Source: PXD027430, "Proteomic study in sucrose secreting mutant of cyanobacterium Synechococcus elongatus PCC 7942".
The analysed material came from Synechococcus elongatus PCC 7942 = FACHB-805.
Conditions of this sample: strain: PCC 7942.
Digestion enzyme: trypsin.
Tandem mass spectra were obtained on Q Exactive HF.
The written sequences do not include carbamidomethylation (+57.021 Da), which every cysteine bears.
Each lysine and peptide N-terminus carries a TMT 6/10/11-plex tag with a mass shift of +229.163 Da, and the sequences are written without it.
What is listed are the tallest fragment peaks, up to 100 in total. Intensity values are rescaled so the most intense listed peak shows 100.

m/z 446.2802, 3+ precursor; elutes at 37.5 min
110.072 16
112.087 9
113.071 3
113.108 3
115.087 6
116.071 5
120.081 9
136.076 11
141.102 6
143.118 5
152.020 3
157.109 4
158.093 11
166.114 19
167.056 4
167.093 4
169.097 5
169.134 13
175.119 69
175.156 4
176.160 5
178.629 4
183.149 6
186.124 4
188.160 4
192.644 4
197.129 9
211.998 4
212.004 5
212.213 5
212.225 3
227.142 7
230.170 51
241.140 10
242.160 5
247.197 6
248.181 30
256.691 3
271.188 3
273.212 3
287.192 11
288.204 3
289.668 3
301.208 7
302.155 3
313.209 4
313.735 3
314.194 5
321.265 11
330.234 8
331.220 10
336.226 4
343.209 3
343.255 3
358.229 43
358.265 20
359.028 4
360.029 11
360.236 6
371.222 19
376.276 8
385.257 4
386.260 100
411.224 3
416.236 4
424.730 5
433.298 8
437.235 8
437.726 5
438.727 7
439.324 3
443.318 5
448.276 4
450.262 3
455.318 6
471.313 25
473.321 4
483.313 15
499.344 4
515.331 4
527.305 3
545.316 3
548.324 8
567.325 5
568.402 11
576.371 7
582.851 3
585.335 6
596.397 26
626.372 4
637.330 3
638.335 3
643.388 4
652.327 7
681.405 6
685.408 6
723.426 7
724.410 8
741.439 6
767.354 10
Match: GVPIPVVDRR
Match probability: 0.99
Other candidates: -
Elemental formula: C57[13C]4H106N17[15N]O15
Precursor mass error: -0.1 ppm
Intensity explained: 47%
Bond coverage: 7 of 9
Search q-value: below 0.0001
From protein: Uncharacterized protein (sek0026, Q8GAA4)
Neutral mass: 1335.819 Da
Order not fixed by the main ion series: P5-V6, V7-D8
Ions assigned:
mz,ion
112.087,imm. R-NH3
157.109,y1-H2O
158.093,y1-NH3
166.114,y2++
175.119,y1
230.170,tag ion
287.192,b1
313.209,y2-H2O
314.194,y2-NH3
331.220,y2
358.265,a2
371.222,y6++
386.260,b2
411.224,int(PVVD)
455.318,a3
483.313,b3
527.305,y4-H2O
545.316,y4
567.325,int(PVVDR)
568.402,a4
596.397,b4
626.372,y5-H2O
723.426,y6-H2O
724.410,y6-NH3
741.439,y6